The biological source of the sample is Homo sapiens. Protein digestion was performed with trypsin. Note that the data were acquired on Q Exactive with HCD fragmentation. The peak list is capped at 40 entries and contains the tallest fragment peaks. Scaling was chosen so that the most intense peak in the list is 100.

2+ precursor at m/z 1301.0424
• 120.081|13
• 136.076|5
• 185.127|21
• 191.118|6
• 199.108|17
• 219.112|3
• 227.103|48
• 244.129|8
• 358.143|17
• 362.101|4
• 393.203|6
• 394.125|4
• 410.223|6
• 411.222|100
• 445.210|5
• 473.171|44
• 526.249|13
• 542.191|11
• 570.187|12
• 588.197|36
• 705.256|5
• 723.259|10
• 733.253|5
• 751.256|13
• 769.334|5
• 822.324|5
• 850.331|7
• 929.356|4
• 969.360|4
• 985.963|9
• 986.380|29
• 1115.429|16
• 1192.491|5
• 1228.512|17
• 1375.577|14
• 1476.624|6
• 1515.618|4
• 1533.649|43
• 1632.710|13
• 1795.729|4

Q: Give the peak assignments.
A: y(1) = 185.127, y(3) = 411.222, y(4) = 526.249, y(6) = 769.334, y(7) = 929.356, y(8) = 986.380, y(9) = 1115.429, y(10) = 1228.512, y(11) = 1375.577, y(12) = 1476.624, y(13) = 1533.649, y(14) = 1632.710, b(2) = 219.112, b(4) = 445.210, b(8) = 969.360, a(2) = 191.118, int. PE-CO = 199.108, int. PE = 227.103, int. PEM = 358.143, int. MDD = 362.101, int. DDY = 394.125, int. PEMD = 473.171, int. PEMDD = 588.197, int. PEMDDY = 751.256, imm. F = 120.081, imm. Y = 136.076

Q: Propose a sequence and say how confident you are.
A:
1) FAPEMDDYVGTFLEGC[Carbamidomethyl]QDDPER[Label:13C(6)15N(4)] - secure, 99%

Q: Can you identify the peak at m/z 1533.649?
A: The ion at m/z 1533.649 is y(13), corresponding to the last 13 residues (GTFLEGCQDDPER), charge 1+.

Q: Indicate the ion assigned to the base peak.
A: m/z 411.222, ion y(3), the last 3 residues (PER), charge 1+.

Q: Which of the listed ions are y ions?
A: y1, y3, y4, y6, y7, y8, y9, y10, y11, y12, y13 and y14.

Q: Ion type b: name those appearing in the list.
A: b2, b4 and b8.